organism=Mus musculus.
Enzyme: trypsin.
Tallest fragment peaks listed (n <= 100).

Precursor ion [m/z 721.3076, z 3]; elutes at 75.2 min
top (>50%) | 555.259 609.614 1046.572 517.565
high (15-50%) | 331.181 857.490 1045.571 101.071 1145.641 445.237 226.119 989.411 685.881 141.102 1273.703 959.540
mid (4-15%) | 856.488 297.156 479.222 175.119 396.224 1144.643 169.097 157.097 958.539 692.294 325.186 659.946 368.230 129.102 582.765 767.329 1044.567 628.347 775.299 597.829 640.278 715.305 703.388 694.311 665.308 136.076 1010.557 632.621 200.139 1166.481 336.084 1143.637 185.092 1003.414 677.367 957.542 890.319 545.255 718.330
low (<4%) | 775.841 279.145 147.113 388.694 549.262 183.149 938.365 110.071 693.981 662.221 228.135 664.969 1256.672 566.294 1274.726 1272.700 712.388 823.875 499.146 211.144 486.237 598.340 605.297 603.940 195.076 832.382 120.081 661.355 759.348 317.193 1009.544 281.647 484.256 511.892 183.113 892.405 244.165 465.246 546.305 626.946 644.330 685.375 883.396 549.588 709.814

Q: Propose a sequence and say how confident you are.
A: SPC(triox)YIDRDC(cam)DLDVAC(cam)RR (confidence 0.90)

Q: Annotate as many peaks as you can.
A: 175.12 -> y1; 281.65 -> y4++; 661.36 -> y5; 331.18 -> y5++; 388.69 -> y6++; 445.24 -> y7++; 582.77 -> y9++; 640.28 -> y10++; 718.33 -> y11++; 775.84 -> y12++; 832.38 -> y13++; 609.61 -> y14+++; 989.41 -> y15++; 659.95 -> y15+++; 692.29 -> y16+++; 185.09 -> b2; 336.08 -> b3; 499.15 -> b4; 545.26 -> y4-NH3; 644.33 -> y5-NH3; 759.35 -> y6-NH3; 709.81 -> y11-NH3++; 767.33 -> y12-NH3++; 823.88 -> y13-NH3++; 157.10 -> a2; 715.31 -> parent-H2O+++; 136.08 -> Y immonium